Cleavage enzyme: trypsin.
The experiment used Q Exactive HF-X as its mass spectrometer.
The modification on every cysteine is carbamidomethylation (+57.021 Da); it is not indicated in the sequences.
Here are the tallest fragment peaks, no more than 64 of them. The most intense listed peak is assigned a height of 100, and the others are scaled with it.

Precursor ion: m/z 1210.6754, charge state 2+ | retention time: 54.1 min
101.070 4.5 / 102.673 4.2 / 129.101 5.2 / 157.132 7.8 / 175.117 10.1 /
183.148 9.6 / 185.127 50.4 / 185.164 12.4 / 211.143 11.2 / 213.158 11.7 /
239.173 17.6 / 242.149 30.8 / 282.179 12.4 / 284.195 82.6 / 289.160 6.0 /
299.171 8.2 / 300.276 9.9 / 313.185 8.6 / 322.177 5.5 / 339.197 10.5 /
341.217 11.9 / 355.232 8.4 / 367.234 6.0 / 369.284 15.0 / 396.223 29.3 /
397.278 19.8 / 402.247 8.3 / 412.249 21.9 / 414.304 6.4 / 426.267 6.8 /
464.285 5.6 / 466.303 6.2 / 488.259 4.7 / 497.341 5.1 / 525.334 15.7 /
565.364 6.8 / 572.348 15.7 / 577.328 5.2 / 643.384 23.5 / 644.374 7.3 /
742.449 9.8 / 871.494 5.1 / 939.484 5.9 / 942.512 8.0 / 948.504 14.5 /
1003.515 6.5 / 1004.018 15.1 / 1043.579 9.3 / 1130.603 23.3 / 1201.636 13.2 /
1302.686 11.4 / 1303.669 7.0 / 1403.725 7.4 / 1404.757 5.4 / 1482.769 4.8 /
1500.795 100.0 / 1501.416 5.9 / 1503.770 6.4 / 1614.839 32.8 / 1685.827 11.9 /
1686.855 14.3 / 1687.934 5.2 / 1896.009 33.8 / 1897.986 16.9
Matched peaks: 175.117 (y1), 289.160 (y2), 402.247 (y3), 572.348 (y5), 643.384 (y6), 742.449 (y7), 871.494 (y8), 1043.579 (y10), 1130.603 (y11), 1201.636 (y12), 1302.686 (y13), 1403.725 (y14), 1500.795 (y15), 1614.839 (y16), 1896.009 (y19), 948.504 (y19^2), 185.127 (b2), 284.195 (b3), 397.278 (b4), 525.334 (b5), 1482.769 (y15-H2O), 1003.515 (y20-H2O^2), 1004.018 (y20-NH3^2), 157.132 (a2), 369.284 (a4), 497.341 (a5), 183.148 (PL-CO internal), 185.164 (VI-CO internal), 211.143 (PL internal), 213.158 (VI internal), 242.149 (IQ internal), 282.179 (PLA internal), 299.171 (LAN internal), 341.217 (VIQ internal), 355.232 (AGLL internal), 396.223 (PLAN internal), 101.070 (imm Q)
Match: LAVIQPLANPTTASTAEVAGLLNR, very strong
Mods: none
Molecular formula: C106H182N30O34
Mass error: -3.0 ppm
Intensity explained: 76%
Backbone bonds with an ion: 18 of 23
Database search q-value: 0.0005
Observed mass: 2419.336 Da
Order not fixed by the main ion series: L1-A2, P6-A8, T15-A16, G20-L21